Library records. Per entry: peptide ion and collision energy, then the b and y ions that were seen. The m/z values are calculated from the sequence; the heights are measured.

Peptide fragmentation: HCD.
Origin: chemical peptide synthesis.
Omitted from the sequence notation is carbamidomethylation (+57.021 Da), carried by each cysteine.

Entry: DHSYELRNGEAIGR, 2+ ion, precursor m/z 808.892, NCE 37
MZ=175.119|INT=47 y1
MZ=232.140|INT=14 y2
MZ=253.093|INT=86 b2
MZ=340.125|INT=24 b3
MZ=345.224|INT=5 y3
MZ=416.262|INT=20 y4
MZ=493.281|INT=17 y9++
MZ=601.265|INT=5 b10++
MZ=602.326|INT=9 y6
MZ=632.231|INT=6 b5
MZ=636.784|INT=3 b11++
MZ=639.333|INT=7 y11++
MZ=682.849|INT=5 y12++
MZ=716.369|INT=14 y7
MZ=751.379|INT=100 y13++
MZ=1201.523|INT=4 b10

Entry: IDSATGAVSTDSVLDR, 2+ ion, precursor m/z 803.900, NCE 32
MZ=175.119|INT=24 y1
MZ=229.118|INT=22 b2
MZ=290.146|INT=5 y2
MZ=316.150|INT=16 b3
MZ=387.187|INT=3 b4
MZ=403.230|INT=8 y3
MZ=488.235|INT=2 b5
MZ=496.256|INT=1 y9++
MZ=502.298|INT=3 y4
MZ=545.257|INT=2 b6
MZ=589.330|INT=29 y5
MZ=610.810|INT=1 y12++
MZ=616.294|INT=6 b7
MZ=704.357|INT=10 y6
MZ=715.362|INT=2 b8
MZ=805.405|INT=22 y7
MZ=892.437|INT=100 y8
MZ=991.505|INT=63 y9
MZ=1062.543|INT=25 y10
MZ=1119.564|INT=72 y11
MZ=1220.612|INT=48 y12
MZ=1291.649|INT=7 y13
MZ=1378.681|INT=9 y14
MZ=1493.708|INT=5 y15

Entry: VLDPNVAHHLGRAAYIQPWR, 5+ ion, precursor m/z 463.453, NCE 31
MZ=175.119|INT=23 y1
MZ=213.160|INT=19 b2
MZ=229.629|INT=10 y3++
MZ=328.187|INT=15 b3
MZ=361.198|INT=10 y2
MZ=425.239|INT=5 b4
MZ=458.251|INT=100 y3
MZ=489.937|INT=11 y12+++
MZ=492.257|INT=7 b9++
MZ=535.623|INT=13 y13+++
MZ=539.282|INT=9 b5
MZ=559.302|INT=11 y14+++
MZ=586.310|INT=9 y4
MZ=592.325|INT=7 y15+++
MZ=609.331|INT=11 y10++
MZ=630.340|INT=20 y16+++
MZ=655.360|INT=5 b12++
MZ=662.690|INT=15 y17+++
MZ=665.873|INT=18 y11++
MZ=709.388|INT=5 b7
MZ=726.397|INT=10 b14++
MZ=734.402|INT=29 y12++
MZ=802.931|INT=9 y13++
MZ=807.929|INT=4 b15++
MZ=838.450|INT=8 y14++

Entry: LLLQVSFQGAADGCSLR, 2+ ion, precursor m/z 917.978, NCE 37
MZ=175.119|INT=36 y1
MZ=227.175|INT=78 b2
MZ=288.203|INT=4 y2
MZ=340.259|INT=13 b3
MZ=375.235|INT=3 y3
MZ=468.318|INT=2 b4
MZ=592.287|INT=100 y5
MZ=707.314|INT=12 y6
MZ=778.351|INT=15 y7
MZ=849.388|INT=7 y8
MZ=906.410|INT=44 y9
MZ=1034.468|INT=20 y10
MZ=1181.537|INT=20 y11
MZ=1268.569|INT=48 y12
MZ=1367.637|INT=19 y13
MZ=1495.696|INT=4 y14

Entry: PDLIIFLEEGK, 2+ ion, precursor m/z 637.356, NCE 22
MZ=147.113|INT=14 y1
MZ=204.134|INT=7 y2
MZ=213.087|INT=36 b2
MZ=326.171|INT=52 b3
MZ=439.255|INT=57 b4
MZ=462.219|INT=8 y4
MZ=552.339|INT=28 b5
MZ=575.304|INT=21 y5
MZ=699.408|INT=14 b6
MZ=722.372|INT=60 y6
MZ=812.492|INT=14 b7
MZ=835.456|INT=100 y7
MZ=948.540|INT=42 y8
MZ=1061.624|INT=36 y9
MZ=1176.651|INT=15 y10